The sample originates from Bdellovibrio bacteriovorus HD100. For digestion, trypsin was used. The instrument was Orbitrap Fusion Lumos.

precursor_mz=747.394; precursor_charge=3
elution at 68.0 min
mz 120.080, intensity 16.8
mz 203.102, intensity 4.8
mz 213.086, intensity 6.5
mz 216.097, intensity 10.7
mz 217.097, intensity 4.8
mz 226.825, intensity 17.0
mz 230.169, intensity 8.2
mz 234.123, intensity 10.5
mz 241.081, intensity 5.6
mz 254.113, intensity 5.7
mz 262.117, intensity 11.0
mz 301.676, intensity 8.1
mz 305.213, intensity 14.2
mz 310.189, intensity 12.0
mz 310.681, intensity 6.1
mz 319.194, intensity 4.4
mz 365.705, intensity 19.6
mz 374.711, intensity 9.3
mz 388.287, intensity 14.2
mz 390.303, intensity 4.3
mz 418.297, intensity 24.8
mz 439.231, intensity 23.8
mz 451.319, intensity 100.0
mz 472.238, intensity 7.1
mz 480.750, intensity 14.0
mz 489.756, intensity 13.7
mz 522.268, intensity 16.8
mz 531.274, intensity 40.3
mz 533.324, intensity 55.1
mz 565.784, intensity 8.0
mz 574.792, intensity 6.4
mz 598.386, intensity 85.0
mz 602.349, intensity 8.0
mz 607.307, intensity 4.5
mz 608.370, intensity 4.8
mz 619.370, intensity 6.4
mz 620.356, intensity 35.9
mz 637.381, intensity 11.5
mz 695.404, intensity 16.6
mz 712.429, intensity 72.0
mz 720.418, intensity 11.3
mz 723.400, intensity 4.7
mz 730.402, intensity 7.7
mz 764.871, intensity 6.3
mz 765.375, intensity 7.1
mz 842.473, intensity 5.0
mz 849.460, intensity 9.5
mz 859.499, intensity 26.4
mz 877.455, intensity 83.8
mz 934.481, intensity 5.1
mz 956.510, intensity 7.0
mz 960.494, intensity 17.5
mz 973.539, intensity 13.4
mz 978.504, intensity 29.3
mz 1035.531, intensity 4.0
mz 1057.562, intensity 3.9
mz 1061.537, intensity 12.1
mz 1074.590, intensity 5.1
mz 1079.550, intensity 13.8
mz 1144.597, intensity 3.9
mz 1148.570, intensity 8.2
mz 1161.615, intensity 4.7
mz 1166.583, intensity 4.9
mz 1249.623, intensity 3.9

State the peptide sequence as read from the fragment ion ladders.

A neutral mass of 2239.160 Da follows from the precursor at m/z 747.394 with charge 3+.

y fragments, read from the C-terminus, starting with one water and one proton (19.018):
y1 451.319: +432.301 = K(+304.21)
y2 598.386: +147.067 = F
y3 712.429: +114.043 = N
y4 859.499: +147.070 = F
y5 973.539: +114.040 = N
y6 1074.590: +101.051 = T
y7 1161.615: +87.025 = S
MH+ - last y ion: 1078.55 = a gap that this step does not resolve

Reading from the N-terminal end, the b series starts at a proton (1.007):
b1 418.297: +417.290 = L/I with the terminal +304.21
b2 533.324: +115.027 = D
b3 620.356: +87.032 = S
b5 877.455: +257.099 = possibly A + W, or C(+57.02) + P, or E + Q
b6 978.504: +101.049 = T
b7 1079.550: +101.046 = T
b8 1166.583: +87.033 = S

What the steps support is [TMTpro]-LDS(257.099 Da)TTSTNFNFK[TMTpro]; they leave the rest open. I and L are not distinguished.

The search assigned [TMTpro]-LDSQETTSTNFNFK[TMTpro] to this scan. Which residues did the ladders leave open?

257.099 = QE (calculated 257.101)
Total: 2239.162 Da calculated, 2239.160 Da from the precursor.

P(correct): 0.99
Annotated peaks:
- imm. F, 120.08
- int TT, 203.10
- int SQ, 216.10
- int NF-CO, 234.12
- int NF, 262.12
- cleaved tag, 305.21
- a1, 390.30
- b1, 418.30
- y1, 451.32
- b2, 533.32
- y2, 598.39
- b3-H2O, 602.35
- b3, 620.36
- y3-NH3, 695.40
- y3, 712.43
- b4-H2O, 730.40
- y4-NH3, 842.47
- a5, 849.46
- y4, 859.50
- b5, 877.46
- y5-NH3, 956.51
- b6-H2O, 960.49
- y5, 973.54
- b6, 978.50
- y6-NH3, 1057.56
- b7-H2O, 1061.54
- y6, 1074.59
- b7, 1079.55
- y7-NH3, 1144.60
- b8-H2O, 1148.57
- y7, 1161.62
- b8, 1166.58
- b9-H2O, 1249.62